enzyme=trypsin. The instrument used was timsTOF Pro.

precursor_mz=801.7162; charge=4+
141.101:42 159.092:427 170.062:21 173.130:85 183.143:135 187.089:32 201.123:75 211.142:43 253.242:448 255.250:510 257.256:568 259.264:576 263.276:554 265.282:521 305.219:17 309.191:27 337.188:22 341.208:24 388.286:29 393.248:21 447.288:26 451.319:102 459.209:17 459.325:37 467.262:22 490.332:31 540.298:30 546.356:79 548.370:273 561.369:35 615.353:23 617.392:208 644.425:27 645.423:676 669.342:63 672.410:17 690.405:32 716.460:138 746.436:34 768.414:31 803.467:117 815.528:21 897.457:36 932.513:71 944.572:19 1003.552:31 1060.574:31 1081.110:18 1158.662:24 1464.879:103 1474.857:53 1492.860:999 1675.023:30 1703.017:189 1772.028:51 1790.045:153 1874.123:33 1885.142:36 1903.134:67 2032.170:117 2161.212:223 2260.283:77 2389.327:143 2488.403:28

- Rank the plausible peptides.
  (+304.21)-AAVAWEAGK(+304.21)PLSIEEVEVAPPK(+304.21) - very strong

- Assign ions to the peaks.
  * 159.092 = imm(W)
* 173.130 = internal LS-CO
* 201.123 = internal LS
* 211.142 = internal PL
* 447.288 = b2
* 451.319 = y1
* 459.209 = internal SIEE
* 490.332 = internal GK(+304.21)
* 540.298 = internal PLSIE
* 546.356 = b3
* 548.370 = y2
* 561.369 = internal AGK(+304.21)
* 617.392 = b4
* 645.423 = y3
* 669.342 = internal PLSIEE
* 690.405 = internal EAGK(+304.21)
* 716.460 = y4
* 803.467 = b5
* 815.528 = y5
* 932.513 = b6
* 944.572 = y6
* 1003.552 = b7
* 1060.574 = b8
* 1081.110 = b15++
* 1464.879 = a9
* 1474.857 = b9-H2O
* 1492.860 = b9
* 1675.023 = a11
* 1703.017 = b11
* 1772.028 = b12-H2O
* 1790.045 = b12
* 1903.134 = b13
* 2032.170 = b14
* 2161.212 = b15
* 2260.283 = b16
* 2389.327 = b17
* 2488.403 = b18

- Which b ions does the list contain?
  b2, b3, b4, b5, b6, b7, b8, b9, b11, b12, b13, b14, b15, b16, b17 and b18.